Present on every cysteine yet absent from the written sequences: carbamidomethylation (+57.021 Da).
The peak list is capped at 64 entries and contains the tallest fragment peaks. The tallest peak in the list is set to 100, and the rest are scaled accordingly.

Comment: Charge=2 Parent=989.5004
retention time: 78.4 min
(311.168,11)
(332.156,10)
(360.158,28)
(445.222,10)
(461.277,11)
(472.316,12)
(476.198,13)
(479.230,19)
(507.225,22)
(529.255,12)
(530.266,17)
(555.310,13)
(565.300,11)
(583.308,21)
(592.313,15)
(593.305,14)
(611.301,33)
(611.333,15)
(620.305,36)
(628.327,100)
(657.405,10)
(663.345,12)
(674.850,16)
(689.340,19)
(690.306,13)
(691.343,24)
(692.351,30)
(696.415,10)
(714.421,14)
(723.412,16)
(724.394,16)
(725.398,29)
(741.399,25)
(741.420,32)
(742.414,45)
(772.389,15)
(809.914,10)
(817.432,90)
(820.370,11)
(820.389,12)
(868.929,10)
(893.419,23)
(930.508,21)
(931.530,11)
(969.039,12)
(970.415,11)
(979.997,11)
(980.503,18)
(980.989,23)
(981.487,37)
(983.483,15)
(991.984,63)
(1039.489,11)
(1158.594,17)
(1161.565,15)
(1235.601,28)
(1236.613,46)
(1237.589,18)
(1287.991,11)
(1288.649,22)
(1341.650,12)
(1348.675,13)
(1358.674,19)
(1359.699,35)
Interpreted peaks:
817.43: y7
981.49: precursor-NH3++ iso1
620.31: b5
360.16: b3
691.34: b6
980.99: precursor-NH3++
507.23: b4
930.51: y8
479.23: a4
1358.67: y12
980.50: precursor-H2O++
1158.59: y10
592.31: a5
1161.57: b10
1341.65: y12-NH3
820.39: b7
472.32: y4
663.35: a6
809.91: y14++
332.16: a3
657.41: y6
Likeliest peptide: MLDFLAENNLCGQAILR
P(correct): 99%
Chemical formula: C85H140N24O26S2; Theoretical neutral mass: 1976.9812 Da; Precursor mass error: +2.5 ppm; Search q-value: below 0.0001; Protein match: WASH complex subunit 5 (WASHC5, Q12768); Location: 1-17; Protein's organism: Homo sapiens; Order taken from the database: M1-D3, G12-Q13, A14-R17

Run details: The sample was obtained from Homo sapiens. Conditions of this sample: material: esophagogastric junction tissue. Peptides were produced with trypsin as the protease. The instrument in this experiment was autoflex.